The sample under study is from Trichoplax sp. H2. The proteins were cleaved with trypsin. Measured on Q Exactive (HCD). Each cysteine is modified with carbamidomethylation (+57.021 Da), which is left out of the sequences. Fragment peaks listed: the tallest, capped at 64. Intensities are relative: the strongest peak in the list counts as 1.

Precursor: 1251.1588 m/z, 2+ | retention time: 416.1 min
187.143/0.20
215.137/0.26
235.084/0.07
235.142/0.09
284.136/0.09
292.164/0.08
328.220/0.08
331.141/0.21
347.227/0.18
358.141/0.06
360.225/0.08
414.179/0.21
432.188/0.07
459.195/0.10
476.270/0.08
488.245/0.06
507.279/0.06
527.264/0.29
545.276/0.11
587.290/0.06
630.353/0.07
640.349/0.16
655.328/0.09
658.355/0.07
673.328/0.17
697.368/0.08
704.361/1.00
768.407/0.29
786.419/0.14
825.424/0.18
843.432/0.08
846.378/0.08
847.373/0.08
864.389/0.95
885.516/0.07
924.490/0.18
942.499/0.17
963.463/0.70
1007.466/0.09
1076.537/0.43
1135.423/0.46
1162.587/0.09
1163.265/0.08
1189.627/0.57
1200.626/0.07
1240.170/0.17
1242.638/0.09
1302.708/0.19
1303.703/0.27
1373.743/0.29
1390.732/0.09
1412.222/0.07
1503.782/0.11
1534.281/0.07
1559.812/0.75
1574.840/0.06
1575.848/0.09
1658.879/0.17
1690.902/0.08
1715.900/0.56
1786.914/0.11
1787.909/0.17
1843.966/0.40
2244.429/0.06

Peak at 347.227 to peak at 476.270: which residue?
Gap 129.043: glutamate (E), residue mass 129.043.

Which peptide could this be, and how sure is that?
TLLCGLGAGVGEAILIVCPMETVK
Posterior probability: 99%

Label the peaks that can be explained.
187.143 = a_2, 215.137 = b_2, 328.220 = b_3, 331.141 = internal-LCG, 347.227 = y_3, 358.141 = internal-PME, 476.270 = y_4, 488.245 = b_4, 527.264 = b_5-H2O, 545.276 = b_5, 640.349 = b_6-H2O, 658.355 = b_6, 697.368 = b_7-H2O, 704.361 = y_6, 768.407 = b_8-H2O, 786.419 = b_8, 825.424 = b_9-H2O, 843.432 = b_9, 846.378 = y_7-H2O, 847.373 = y_7-NH3, 864.389 = y_7, 924.490 = b_10-H2O, 942.499 = b_10, 963.463 = y_8, 1076.537 = y_9, 1189.627 = y_10, 1200.626 = y_23++, 1242.638 = parent-NH3++, 1302.708 = y_11, 1303.703 = y_11 M+1, 1373.743 = y_12, 1559.812 = y_14, 1658.879 = y_15, 1715.900 = y_16, 1786.914 = y_17, 1787.909 = y_17 M+1, 1843.966 = y_18

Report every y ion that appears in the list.
y3, y4, y6, y7, y8, y9, y10, y11, y12, y14, y15, y16, y17, y18 and y23.

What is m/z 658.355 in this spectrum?
It is b_6 at m/z 658.355: the first 6 residues (TLLCGL), charge 1+.